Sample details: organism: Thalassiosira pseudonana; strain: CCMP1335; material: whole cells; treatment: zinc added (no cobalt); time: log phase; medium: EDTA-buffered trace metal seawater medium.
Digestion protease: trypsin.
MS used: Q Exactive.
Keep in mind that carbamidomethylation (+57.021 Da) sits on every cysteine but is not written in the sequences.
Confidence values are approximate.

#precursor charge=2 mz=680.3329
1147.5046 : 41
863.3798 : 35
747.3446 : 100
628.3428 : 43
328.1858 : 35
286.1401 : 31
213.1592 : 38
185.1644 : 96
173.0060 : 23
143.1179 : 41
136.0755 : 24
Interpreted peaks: 747.3446 [y6], 1147.5046 [y10], 213.1592 [b2], 328.1858 [b3], 185.1644 [a2], 286.1401 [internal VDA]
Candidate peptides:
  IVDAVDPQEMSR - fairly high, 90%
Modified residues: none; Precursor mass error: +0.9 ppm; Bonds covered: 3 of 11; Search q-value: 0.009; Measured neutral mass: 1358.651 Da; Order taken from the database: I1-V2, A4-D6, P7-R12